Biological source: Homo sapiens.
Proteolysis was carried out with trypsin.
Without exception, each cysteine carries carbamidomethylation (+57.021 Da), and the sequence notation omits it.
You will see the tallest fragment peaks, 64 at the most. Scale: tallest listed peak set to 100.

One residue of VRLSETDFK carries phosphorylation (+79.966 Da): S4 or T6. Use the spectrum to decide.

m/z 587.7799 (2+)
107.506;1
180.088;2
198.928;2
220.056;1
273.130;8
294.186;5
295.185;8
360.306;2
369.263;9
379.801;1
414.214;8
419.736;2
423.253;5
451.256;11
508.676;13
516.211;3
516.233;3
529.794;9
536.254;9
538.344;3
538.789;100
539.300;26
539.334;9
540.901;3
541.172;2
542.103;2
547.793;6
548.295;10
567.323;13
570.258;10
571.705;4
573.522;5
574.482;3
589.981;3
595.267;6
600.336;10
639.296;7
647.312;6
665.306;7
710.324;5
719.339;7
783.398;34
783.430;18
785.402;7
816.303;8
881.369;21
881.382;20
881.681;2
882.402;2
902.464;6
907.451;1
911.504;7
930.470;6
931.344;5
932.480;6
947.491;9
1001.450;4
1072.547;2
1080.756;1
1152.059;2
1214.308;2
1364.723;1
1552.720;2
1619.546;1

Putting the modification on S4 matches b4 at 536.254, y5 at 639.296 and b5 at 665.306; putting it on T6 does not. Localized to S4: VRLS(ph)ETDFK.

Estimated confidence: very high
Peaks accounted for:
m/z 538.789: parent-H3PO4^2
m/z 783.398: b7-H3PO4
m/z 881.382: b7
m/z 567.323: b5-H3PO4
m/z 369.263: b3
m/z 536.254: b4
m/z 665.306: b5
m/z 639.296: y5
m/z 930.470: b8-H3PO4
m/z 294.186: y2